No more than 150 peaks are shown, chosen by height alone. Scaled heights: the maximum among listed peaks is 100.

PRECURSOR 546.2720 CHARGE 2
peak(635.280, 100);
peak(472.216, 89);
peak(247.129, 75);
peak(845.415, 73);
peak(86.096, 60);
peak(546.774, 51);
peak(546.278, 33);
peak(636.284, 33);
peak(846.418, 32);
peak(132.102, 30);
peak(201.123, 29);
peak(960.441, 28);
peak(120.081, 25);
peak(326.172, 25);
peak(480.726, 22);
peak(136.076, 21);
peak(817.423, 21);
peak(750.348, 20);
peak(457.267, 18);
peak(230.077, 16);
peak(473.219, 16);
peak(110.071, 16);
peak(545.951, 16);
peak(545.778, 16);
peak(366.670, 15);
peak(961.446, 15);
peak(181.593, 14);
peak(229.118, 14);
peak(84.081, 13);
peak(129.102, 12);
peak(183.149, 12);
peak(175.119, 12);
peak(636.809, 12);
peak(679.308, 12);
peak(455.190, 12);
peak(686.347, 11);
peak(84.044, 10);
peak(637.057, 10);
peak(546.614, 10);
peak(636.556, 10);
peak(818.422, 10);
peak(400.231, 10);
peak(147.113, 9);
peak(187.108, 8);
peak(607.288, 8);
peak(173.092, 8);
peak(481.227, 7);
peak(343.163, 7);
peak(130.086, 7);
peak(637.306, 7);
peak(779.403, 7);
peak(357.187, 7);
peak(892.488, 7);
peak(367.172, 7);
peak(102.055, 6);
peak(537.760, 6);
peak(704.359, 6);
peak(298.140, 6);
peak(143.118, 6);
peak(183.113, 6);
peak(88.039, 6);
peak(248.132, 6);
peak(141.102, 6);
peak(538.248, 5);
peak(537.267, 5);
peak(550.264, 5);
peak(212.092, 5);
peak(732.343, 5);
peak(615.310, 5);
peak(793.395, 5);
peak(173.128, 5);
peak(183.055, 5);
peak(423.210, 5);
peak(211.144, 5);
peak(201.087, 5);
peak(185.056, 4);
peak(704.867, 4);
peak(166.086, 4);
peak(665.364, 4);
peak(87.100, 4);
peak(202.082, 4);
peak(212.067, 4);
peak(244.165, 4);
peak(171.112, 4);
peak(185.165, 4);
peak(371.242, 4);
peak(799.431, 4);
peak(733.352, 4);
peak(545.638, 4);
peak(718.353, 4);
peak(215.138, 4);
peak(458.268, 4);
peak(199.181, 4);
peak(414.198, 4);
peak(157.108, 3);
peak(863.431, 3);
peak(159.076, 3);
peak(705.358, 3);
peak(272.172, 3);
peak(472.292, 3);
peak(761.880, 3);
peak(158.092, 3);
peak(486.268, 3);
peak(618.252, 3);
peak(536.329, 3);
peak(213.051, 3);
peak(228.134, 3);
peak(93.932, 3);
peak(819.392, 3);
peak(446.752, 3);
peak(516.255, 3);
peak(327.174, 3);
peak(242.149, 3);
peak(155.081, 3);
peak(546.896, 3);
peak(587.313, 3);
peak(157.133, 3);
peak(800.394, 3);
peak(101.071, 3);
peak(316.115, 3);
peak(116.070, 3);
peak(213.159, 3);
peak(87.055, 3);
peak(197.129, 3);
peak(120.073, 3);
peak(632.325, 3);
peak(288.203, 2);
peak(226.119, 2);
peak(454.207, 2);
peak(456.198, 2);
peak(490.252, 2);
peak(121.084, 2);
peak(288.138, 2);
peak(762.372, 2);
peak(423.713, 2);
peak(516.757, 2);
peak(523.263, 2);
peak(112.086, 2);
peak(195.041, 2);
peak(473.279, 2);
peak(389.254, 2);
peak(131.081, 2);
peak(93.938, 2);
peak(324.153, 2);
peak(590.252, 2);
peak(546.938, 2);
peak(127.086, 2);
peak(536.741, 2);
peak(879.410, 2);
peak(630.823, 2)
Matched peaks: 84.044 imm. E-18 | 86.096 imm. L/I | 87.100 imm. L/I iso1 | 88.039 imm. D | 102.055 imm. E | 112.086 imm. R-17 | 132.102 y1 | 136.076 imm. Y | 173.092 internal AE-28 | 183.149 internal PI-28 | 201.087 internal AE | 211.144 internal PI | 229.118 y2-18 | 247.129 y2 | 248.132 y2 iso1 | 316.115 internal AED | 326.172 internal PID | 327.174 internal PID iso1 | 357.187 b3 | 366.670 b6^2 | 367.172 b6^2 iso1 | 423.210 b7^2 | 423.713 b7^2 iso1 | 454.207 b4-18 | 455.190 b4-17 | 456.198 b4-17 iso1 | 457.267 y4 | 458.268 y4 iso1 | 472.216 b4 | 473.219 b4 iso1 | 480.726 b8^2 | 481.227 b8^2 iso1 | 537.267 precursor-18^2 | 537.760 precursor-17^2 | 607.288 a5 | 618.252 b5-17 | 635.280 b5 | 636.284 b5 iso1 | 817.423 a7 | 818.422 a7 iso1 | 845.415 b7 | 846.418 b7 iso1 | 960.441 b8 | 961.446 b8 iso1
Peptide matches:
1. RAEDYPIDL - high, 99%
Chemical formula: C48H74N12O17 | Theoretical neutral mass: 1090.5295 Da | Backbone bonds with an ion: 6 of 8 | Source protein: Integrin beta-1 (ITGB1, P05556) | Position in protein: 137-145 | Species: Homo sapiens | Precursor neutral mass: 1090.529 Da | Peptide ends: one end was not made by the enzyme | Residues the ladder does not order: R1-E3

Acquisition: The material is from Homo sapiens. Experimental condition: material: sural nerve tissue, fresh frozen; extract: RIPA buffer then 8 M urea, Bullet Blender; dose: 10000 µg tissue. Digestion was done with trypsin. The mass spectrometer used was Orbitrap Eclipse, with HCD as the fragmentation method.